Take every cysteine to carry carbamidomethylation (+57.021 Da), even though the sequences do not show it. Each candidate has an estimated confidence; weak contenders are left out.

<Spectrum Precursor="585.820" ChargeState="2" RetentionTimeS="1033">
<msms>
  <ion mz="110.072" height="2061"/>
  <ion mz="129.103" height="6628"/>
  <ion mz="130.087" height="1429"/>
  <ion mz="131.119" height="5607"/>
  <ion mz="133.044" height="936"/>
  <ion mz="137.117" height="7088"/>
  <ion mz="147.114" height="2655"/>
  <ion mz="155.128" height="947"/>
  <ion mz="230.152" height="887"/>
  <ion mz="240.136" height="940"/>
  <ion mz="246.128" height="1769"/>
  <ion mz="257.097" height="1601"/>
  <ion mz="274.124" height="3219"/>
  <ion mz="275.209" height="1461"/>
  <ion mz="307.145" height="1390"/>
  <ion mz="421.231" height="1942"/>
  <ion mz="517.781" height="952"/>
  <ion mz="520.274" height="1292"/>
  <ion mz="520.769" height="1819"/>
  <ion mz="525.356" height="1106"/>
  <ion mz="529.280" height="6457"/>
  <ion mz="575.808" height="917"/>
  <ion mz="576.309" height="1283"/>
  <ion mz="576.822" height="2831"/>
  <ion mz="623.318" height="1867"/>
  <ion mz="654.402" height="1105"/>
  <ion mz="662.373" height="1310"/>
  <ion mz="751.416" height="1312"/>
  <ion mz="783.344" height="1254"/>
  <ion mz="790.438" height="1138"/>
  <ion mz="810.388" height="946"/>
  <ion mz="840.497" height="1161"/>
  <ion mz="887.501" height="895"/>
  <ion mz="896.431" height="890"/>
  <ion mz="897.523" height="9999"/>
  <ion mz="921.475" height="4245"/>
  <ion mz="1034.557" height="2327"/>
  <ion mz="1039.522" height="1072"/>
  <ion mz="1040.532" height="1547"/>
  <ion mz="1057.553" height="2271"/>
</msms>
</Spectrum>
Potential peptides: {"LCGSVEHLKK": "fairly confident, 90%"}
Formula: C50H87N15O15S; Explained intensity: 57%; Species: Homo sapiens; Precursor neutral mass: 1169.625 Da
Marked peaks: y_8 (897.523); y_1-H2O (129.103); y_9++ (529.280); b_2 (274.124); p-H2O++ (576.822); y_1 (147.114); y_9 (1057.553); imm. H (110.072); y_9-NH3++ (520.769); a_2 (246.128); y_9-NH3 (1040.532); y_2 (275.209); y_1-NH3 (130.087); y_9-H2O++ (520.274); b_7 (783.344); y_7 (840.497); y_4 (525.356); y_5 (654.402); imm. C(cam) (133.044); b_8 (896.431)

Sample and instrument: The sample analysed here came from Homo sapiens. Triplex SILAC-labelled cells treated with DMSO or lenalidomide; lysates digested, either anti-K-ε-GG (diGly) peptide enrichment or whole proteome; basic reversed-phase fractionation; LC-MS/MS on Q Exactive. Conditions of this sample: extract: whole proteome; method: triplex SILAC (light/medium/heavy), basic reversed-phase fractionation, Q Exactive; silac mix: light DMSO, medium lenalidomide 1 uM, heavy lenalidomide 10 uM; fraction: 22. For digestion, trypsin was used. Fragmented by HCD.